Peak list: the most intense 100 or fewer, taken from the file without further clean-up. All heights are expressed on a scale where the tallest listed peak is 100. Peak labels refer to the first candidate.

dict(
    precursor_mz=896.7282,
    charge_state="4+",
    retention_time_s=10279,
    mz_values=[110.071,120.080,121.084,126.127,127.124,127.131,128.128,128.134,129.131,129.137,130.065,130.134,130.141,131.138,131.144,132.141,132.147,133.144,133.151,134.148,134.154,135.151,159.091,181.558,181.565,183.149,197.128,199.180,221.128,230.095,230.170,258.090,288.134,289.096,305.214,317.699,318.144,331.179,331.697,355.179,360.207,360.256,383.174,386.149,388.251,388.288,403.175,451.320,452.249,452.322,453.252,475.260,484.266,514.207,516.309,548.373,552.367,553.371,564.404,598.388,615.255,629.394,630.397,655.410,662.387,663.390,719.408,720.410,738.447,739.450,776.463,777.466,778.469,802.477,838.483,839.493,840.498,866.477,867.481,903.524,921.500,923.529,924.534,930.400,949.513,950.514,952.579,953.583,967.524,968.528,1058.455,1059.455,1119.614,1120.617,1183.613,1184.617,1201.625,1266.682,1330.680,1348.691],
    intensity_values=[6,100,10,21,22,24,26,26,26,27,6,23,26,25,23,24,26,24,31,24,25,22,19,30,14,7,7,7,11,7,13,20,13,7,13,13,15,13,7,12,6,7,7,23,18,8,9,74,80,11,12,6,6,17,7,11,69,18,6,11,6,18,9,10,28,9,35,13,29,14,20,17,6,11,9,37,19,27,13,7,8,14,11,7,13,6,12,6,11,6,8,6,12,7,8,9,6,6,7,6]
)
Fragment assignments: 451.320 y1 | 552.367 y2 | 738.447 y3 | 839.493 y4 | 952.579 y5 | 452.249 b1 | 662.387 b3 | 719.408 b4 | 866.477 b5 | 967.524 b6 | 1201.625 b8 | 1348.691 b9 | 802.477 y12-H2O²⁺ | 598.388 b3-CH4SO | 655.410 b4-CH4SO | 903.524 b6-CH4SO | 949.513 b6-H2O | 1183.613 b8-H2O | 1330.680 b9-H2O | 838.483 a5 | 230.095 int(PC(cam)-CO) | 258.090 int(PC(cam)) | 288.134 int(TW) | 289.096 int(C(cam)Q) | 386.149 int(PC(cam)Q) | 514.207 int(PC(cam)QQ) | 615.255 int(PC(cam)QQT) | 120.080 Imm-F | 159.091 Imm-W | 305.214 whole tag | 126.127 reporter ion | 127.124 reporter ion | 127.131 reporter ion | 128.128 reporter ion | 128.134 reporter ion | 129.131 reporter ion | 129.137 reporter ion | 130.134 reporter ion | 130.141 reporter ion | 131.138 reporter ion | 131.144 reporter ion | 132.141 reporter ion | 132.147 reporter ion | 133.144 reporter ion | 133.151 reporter ion | 134.148 reporter ion | 134.154 reporter ion | 135.151 reporter ion | 121.084 Imm-F 13C | 452.322 y1 13C | 453.252 b1 13C | 553.371 y2 13C | 663.390 b3 13C | 720.410 b4 13C | 739.450 y3 13C | 840.498 y4 13C | 867.481 b5 13C | 950.514 b6-H2O 13C | 953.583 y5 13C | 968.528 b6 13C | 1184.617 b8-H2O 13C
Peptide: (tmtpro)-M(ox)PLGFTFSFPC(cam)QQTSLDAGILITWTK(tmtpro)
P(correct): 0.99
Calculated monoisotopic mass: 3582.8752 Da; Precursor mass error: +2.4 ppm; Matched intensity: 76%; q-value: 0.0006; Protein match: Hexokinase-1 (HK1, P19367); Species: Homo sapiens; Order not shown by the fragments: P2-L3, F7-S8, P10-L21

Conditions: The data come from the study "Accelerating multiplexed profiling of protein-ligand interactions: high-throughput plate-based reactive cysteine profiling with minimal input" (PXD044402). The specimen is from Homo sapiens. Sample conditions: strain: HEK293T; material: cell lysate; extract: DBIA-labelled cysteine peptides, streptavidin enrichment. Digestion enzyme: trypsin. MS instrument: Orbitrap Eclipse | fragmentation: HCD.